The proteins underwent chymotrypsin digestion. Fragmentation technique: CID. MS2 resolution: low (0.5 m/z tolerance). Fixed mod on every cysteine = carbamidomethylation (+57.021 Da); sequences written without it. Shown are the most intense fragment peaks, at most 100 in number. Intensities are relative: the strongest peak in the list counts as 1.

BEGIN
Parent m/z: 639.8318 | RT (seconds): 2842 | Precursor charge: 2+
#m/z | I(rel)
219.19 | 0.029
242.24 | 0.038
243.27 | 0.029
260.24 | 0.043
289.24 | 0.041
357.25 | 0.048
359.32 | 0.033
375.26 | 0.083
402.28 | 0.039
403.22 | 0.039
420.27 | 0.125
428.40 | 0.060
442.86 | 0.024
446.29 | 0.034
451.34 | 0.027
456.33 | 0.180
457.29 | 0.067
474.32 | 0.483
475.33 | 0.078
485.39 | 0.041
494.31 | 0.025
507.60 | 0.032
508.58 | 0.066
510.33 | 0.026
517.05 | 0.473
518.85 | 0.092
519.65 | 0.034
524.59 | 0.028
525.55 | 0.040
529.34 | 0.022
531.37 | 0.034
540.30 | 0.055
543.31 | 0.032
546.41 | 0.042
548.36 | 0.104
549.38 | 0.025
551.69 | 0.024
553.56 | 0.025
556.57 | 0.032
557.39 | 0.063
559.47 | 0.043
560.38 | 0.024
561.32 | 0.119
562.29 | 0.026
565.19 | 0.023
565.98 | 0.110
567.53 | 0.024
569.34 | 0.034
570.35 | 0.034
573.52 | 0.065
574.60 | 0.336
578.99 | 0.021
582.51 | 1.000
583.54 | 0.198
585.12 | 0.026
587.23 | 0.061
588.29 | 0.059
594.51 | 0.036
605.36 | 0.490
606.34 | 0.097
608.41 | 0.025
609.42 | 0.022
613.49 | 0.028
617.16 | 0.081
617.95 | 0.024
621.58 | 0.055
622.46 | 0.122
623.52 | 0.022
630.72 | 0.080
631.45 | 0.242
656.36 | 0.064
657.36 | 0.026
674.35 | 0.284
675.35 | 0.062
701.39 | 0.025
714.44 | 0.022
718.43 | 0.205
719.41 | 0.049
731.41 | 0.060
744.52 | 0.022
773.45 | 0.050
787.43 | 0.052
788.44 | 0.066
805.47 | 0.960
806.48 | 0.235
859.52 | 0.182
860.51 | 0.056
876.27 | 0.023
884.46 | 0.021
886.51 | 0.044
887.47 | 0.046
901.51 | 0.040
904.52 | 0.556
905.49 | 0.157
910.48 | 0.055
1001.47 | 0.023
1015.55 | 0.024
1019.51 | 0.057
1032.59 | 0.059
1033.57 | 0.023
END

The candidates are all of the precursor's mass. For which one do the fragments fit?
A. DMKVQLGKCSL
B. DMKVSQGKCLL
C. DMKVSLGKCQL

Answer: C
Counting the matched b and y ions gives 11 for A, 12 for B and 21 for C.

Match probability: 99%
What each peak is: a2 = 219.19, y2-H2O = 242.24, y2 = 260.24, b3-H2O = 357.25, b3 = 375.26, y3 = 420.27, a4 = 446.29, b4-H2O = 456.33, b4 = 474.32, b4 13C = 475.33, y9++ = 517.05, b5-H2O = 543.31, y4 = 548.36, y4 13C = 549.38, b5 = 561.32, b5 13C = 562.29, b10++ = 574.60, y10++ = 582.51, y5 = 605.36, y5 13C = 606.34, p-H2O++ = 630.72, b6-H2O = 656.36, b6 = 674.35, b6 13C = 675.35, y6-NH3 = 701.39, b7-NH3 = 714.44, y6 = 718.43, y6 13C = 719.41, b7 = 731.41, y7-H2O = 787.43, y7-NH3 = 788.44, y7 = 805.47, y7 13C = 806.48, b8 = 859.52, b8 13C = 860.51, y8-H2O = 886.51, y8-NH3 = 887.47, y8 = 904.52, y8 13C = 905.49, y9-NH3 = 1015.55, b9 = 1019.51, y9 = 1032.59, y9 13C = 1033.57